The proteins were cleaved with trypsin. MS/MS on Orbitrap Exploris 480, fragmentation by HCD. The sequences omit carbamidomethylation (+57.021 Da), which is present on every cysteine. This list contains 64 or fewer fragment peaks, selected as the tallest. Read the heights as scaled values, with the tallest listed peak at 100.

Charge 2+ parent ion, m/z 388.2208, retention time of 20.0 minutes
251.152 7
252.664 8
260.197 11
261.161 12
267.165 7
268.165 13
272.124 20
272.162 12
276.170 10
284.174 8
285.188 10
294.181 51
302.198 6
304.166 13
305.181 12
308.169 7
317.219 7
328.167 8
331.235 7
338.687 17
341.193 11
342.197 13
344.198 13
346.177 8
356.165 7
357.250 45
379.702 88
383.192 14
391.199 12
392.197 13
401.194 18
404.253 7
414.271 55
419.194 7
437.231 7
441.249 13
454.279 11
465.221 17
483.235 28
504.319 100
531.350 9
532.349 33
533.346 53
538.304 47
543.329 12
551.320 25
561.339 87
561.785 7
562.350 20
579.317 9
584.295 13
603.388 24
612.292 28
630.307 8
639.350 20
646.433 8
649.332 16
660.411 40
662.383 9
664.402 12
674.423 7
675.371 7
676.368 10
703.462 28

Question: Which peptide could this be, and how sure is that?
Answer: GDVFPLK
Estimated confidence: probable
Lower-ranked matches: none found

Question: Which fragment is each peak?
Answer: [(252.664, "y4(2+)"), (260.197, "y2"), (272.124, "b3"), (302.198, "y5(2+)"), (344.198, "internal VFP"), (357.250, "y3"), (391.199, "a4"), (419.194, "b4"), (504.319, "y4"), (603.388, "y5")]

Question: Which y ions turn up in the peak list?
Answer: y2, y3, y4 and y5.

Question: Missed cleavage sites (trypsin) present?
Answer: It has none.

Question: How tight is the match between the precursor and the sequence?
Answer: From the calculated m/z, 388.2211, an error of -0.7 ppm follows.

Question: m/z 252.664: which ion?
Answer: It is y4(2+) at m/z 252.664: the last 4 residues (FPLK), charge 2+.